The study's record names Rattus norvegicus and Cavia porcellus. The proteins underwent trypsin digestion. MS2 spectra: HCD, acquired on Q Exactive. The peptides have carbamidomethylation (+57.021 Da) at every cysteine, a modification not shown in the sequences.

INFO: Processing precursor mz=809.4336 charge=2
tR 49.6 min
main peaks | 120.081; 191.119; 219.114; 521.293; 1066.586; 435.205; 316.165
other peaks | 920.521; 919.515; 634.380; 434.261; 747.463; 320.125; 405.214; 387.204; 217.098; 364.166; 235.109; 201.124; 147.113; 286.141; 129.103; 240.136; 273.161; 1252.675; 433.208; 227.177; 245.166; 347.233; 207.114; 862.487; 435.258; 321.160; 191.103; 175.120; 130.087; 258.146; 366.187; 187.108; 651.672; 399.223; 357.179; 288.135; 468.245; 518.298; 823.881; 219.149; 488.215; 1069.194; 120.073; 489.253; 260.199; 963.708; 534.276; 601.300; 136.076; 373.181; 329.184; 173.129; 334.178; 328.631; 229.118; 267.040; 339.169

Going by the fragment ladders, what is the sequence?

In neutral form, the 2+ precursor at m/z 809.4336 has a mass of 1616.853 Da.

The y ions, taken from the C-terminus, build up from water plus a proton (19.018):
y1 147.113: +128.095 = K
y2 260.199: +113.086 = L/I
y3 347.233: +87.034 = S
y4 434.261: +87.028 = S
y5 521.293: +87.032 = S
y6 634.380: +113.087 = L/I
y7 747.463: +113.083 = L/I
y8 862.487: +115.024 = D
y9 919.515: +57.028 = G
y10 1066.586: +147.071 = F
y 1252.675: +186.089 = a mass that would fit W, or S + V
From the final y ion to the full peptide (MH+): 365.18 = unidentified residues

The b ions, taken from the N-terminus, build up from a proton (1.007):
b2 219.114: +218.107 = a mass that would fit A + F
b3 366.187: +147.073 = F

From these steps alone: [218.107 Da]F[186.089 Da]FGDLLSSSLK. L = Leu or Ile.

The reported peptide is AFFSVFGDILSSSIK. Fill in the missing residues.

The gap of 218.107 is AF, calculated 218.106.
The gap of 186.089 is SV, calculated 186.100.
Calculated mass 1616.845 Da; observed 1616.853 Da.

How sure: 99%
Annotated peaks:
F immonium: 120.081
a2: 191.119
b2: 219.114
y5: 521.293
y10: 1066.586
b4-H2O: 435.205
internal-FSV-H2O: 316.165
y9 isotope: 920.521
y9: 919.515
y6: 634.380
y4: 434.261
y7: 747.463
internal-FGD: 320.125
internal-FS-H2O: 217.098
internal-FS: 235.109
internal-LS: 201.124
y1: 147.113
internal-GDI: 286.141
y1-H2O: 129.103
y12: 1252.675
internal-FGDI: 433.208
internal-IL: 227.177
y3: 347.233
internal-FS-CO: 207.114
y8: 862.487
y1-NH3: 130.087
b3: 366.187
internal-SV: 187.108
internal-GDIL: 399.223
y2: 260.199
b5-H2O: 534.276
internal-LS-CO: 173.129
internal-FSV: 334.178
internal-DI: 229.118